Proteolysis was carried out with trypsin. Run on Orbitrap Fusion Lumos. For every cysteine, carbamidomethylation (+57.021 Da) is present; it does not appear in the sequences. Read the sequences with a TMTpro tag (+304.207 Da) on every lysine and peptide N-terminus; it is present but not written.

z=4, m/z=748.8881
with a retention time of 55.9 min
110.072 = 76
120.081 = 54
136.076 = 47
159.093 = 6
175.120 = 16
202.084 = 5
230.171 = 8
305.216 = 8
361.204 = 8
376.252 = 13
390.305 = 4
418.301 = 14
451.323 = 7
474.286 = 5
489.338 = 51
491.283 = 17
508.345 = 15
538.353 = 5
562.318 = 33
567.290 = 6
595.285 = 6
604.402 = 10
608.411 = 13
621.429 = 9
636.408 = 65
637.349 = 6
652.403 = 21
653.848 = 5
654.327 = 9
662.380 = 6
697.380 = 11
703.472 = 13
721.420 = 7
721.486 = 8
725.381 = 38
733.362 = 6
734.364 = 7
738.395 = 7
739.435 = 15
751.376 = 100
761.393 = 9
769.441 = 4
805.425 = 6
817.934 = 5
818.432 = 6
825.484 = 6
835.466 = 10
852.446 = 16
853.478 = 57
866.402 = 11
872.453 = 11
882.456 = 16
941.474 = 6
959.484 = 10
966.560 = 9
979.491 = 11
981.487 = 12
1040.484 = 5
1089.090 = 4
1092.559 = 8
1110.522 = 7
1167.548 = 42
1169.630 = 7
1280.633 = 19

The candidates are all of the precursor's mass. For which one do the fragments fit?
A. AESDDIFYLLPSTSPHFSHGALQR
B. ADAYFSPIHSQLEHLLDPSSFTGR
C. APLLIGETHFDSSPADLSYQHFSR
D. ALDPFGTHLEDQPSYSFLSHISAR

Option B. Matching the b and y ions to the spectrum gives 4 for A, 18 for B, 2 for C and 3 for D.

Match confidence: 0.99
Explained peaks: 110.07 -> imm. H | 120.08 -> imm. F | 136.08 -> imm. Y | 175.12 -> y_1 | 305.22 -> cleaved tag | 376.25 -> b_1 | 491.28 -> b_2 | 562.32 -> b_3 | 567.29 -> y_5 | 653.85 -> b_9²⁺ | 654.33 -> y_6 | 725.38 -> b_4 | 733.36 -> y_7-H2O | 734.36 -> y_7-NH3 | 751.38 -> y_7 | 761.39 -> b_11²⁺ | 817.93 -> b_12²⁺ | 818.43 -> b_12²⁺ iso1 | 866.40 -> y_8 | 872.45 -> b_5 | 882.46 -> b_13²⁺ | 941.47 -> b_6-H2O | 959.48 -> b_6 | 979.49 -> y_9 | 1092.56 -> y_10 | 1169.63 -> b_8